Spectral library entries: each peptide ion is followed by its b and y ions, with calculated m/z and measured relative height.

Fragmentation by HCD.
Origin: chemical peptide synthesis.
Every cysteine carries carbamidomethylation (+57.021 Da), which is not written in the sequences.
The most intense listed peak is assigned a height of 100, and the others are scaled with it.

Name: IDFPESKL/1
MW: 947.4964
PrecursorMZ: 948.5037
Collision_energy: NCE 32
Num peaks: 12
229.118 16 b2
260.197 15 y2
347.229 42 y3
376.187 16 b3
473.239 7 b4
476.271 7 y4
573.324 100 y5
602.282 8 b5
689.314 6 b6
720.393 69 y6
817.409 7 b7
835.420 13 y7

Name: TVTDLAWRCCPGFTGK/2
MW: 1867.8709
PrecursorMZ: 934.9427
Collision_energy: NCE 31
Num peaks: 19
147.113 22 y1
201.123 66 b2
204.134 56 y2
305.182 100 y3
417.198 36 b4
452.250 11 y4
509.272 9 y5
601.319 8 b6
606.325 94 y6
726.847 62 y12++
834.885 65 y14++
943.500 14 b8
1082.487 29 y9
1103.530 10 b9
1263.561 48 b10
1268.566 53 y10
1339.603 46 y11
1417.635 23 b12
1564.703 13 b13

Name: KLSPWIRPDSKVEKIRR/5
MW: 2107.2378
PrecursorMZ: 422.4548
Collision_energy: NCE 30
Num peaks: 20
175.119 11 y1
242.186 4 b2
267.508 3 y6+++
286.703 12 y4++
310.207 6 y7+++
329.218 4 b3
339.217 100 y8+++
351.224 22 y5++
400.759 86 y6++
409.910 2 y10+++
441.271 3 b7++
461.944 4 y11+++
464.806 6 y7++
499.639 20 y12+++
508.322 4 y8++
547.311 11 b9++
561.665 21 y13+++
594.016 20 y14+++
614.362 2 y10++
623.027 7 y15+++

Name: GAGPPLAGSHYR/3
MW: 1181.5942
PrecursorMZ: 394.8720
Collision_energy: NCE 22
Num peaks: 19
129.066 21 b2
175.119 1 y1
186.087 6 b3
238.124 1 y3++
283.140 2 b4
310.151 2 y5++
338.182 3 y2
345.670 4 y6++
402.212 5 y7++
450.738 100 y8++
475.241 2 y3
493.277 1 b6
499.264 47 y9++
527.775 65 y10++
562.273 2 y4
619.295 13 y5
690.332 20 y6
803.416 6 y7
900.469 23 y8

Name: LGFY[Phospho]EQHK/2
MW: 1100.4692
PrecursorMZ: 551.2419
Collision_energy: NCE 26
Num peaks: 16
147.113 8 y1
171.113 10 b2
318.181 3 b3
392.655 4 y5++
412.230 4 y3
466.189 67 y6++
478.189 2 b7++
494.700 100 y7++
541.273 9 y4
561.211 5 b4
690.253 2 b5
784.303 29 y5
818.312 3 b6
931.371 19 y6
955.371 7 b7
988.392 34 y7

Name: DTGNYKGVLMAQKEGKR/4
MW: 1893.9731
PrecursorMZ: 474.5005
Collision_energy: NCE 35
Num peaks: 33
175.119 38 y1
180.621 1 y3++
217.082 29 b2
303.214 2 y2
309.190 10 y5++
316.508 3 y8+++
354.203 4 y9+++
360.235 23 y3
373.219 7 y6++
387.225 1 y10+++
388.146 2 b4
406.233 1 y11+++
408.738 45 y7++
448.931 5 y12+++
474.258 84 y8++
489.278 37 y4
503.285 11 y13+++
530.800 41 y9++
541.300 14 y14+++
551.210 2 b5
560.307 100 y15+++
580.334 7 y10++
593.989 16 y16+++
608.845 59 y11++
617.373 32 y5
672.893 24 y12++
736.326 5 b7
745.432 14 y6
754.424 8 y13++
816.469 17 y7
835.394 4 b8
947.509 5 y8
1060.593 2 y9

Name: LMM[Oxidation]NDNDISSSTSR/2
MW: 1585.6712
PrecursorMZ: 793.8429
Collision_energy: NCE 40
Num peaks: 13
175.119 68 y1
245.132 27 b2
262.151 18 y2
363.199 15 y3
392.167 5 b3
450.231 33 y4
537.263 43 y5
624.295 100 y6
737.379 93 y7
852.406 31 y8
966.449 43 y9
1081.476 21 y10
1195.519 28 y11

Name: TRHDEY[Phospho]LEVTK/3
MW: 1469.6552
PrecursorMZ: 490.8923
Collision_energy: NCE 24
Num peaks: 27
147.113 29 y1
198.111 7 b3++
248.160 23 y2
255.625 35 b4++
258.156 10 b2
295.181 2 y5++
320.146 43 b5++
347.229 22 y3
395.215 15 b3
441.661 71 b6++
476.271 14 y4
481.218 17 y7++
498.203 26 b7++
510.242 16 b4
538.731 14 y8++
562.724 100 b8++
589.356 22 y5
607.260 18 y9++
612.258 28 b9++
639.284 8 b5
662.782 23 b10++
832.385 28 y6
882.314 10 b6
961.428 12 y7
995.398 3 b7
1076.455 3 y8
1124.441 15 b8

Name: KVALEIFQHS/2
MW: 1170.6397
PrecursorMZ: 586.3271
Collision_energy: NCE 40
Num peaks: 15
228.171 10 b2
243.109 100 y2
299.208 10 b3
371.167 12 y3
412.292 4 b4
518.236 22 y4
541.334 8 b5
631.320 10 y5
654.419 8 b6
760.362 6 y6
801.487 4 b7
873.446 4 y7
929.545 2 b8
944.484 10 y8
1043.552 4 y9

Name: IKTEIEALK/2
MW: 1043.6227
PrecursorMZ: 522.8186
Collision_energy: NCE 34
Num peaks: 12
147.113 14 y1
242.186 17 b2
260.197 9 y2
331.234 12 y3
343.234 2 b3
460.277 9 y4
466.277 31 y8++
573.361 12 y5
702.403 16 y6
785.440 15 b7
803.451 100 y7
931.546 15 y8

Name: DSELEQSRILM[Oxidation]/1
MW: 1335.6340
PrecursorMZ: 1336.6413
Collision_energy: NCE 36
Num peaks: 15
166.053 5 y1
279.137 10 y2
332.109 50 b3
392.221 5 y3
445.193 43 b4
574.235 52 b5
635.354 8 y5
702.294 25 b6
763.413 35 y6
789.326 25 b7
945.427 100 b8
1005.540 20 y8
1058.511 35 b9
1171.595 92 b10
1221.614 67 y10

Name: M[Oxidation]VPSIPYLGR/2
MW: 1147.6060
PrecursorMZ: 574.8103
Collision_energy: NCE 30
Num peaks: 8
247.111 17 b2
303.174 1 y5++
344.164 1 b3
451.758 17 y8++
605.341 32 y5
718.425 3 y6
805.457 5 y7
902.509 100 y8

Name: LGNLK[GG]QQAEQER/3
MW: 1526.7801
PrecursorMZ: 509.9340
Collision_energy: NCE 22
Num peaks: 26
171.113 17 b2
175.119 7 y1
281.135 4 y4++
285.156 34 b3
304.162 8 y2
316.654 6 y5++
320.692 5 b5++
380.683 13 y6++
384.722 21 b6++
398.240 21 b4
432.220 32 y3
444.712 25 y7++
448.751 22 b7++
484.270 18 b8++
548.791 5 b9++
561.263 75 y4
565.781 58 y8++
622.323 31 y9++
632.300 100 y5
640.378 31 b5
679.345 49 y10++
707.855 94 y11++
760.358 43 y6
768.436 15 b6
888.417 14 y7
896.495 6 b7

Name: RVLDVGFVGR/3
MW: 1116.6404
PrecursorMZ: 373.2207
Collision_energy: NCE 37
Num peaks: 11
175.119 35 y1
232.140 23 y2
256.177 9 b2
331.209 39 y3
369.261 12 b3
478.277 16 y4
484.288 100 b4
535.299 32 y5
583.356 5 b5
634.367 2 y6
640.378 13 b6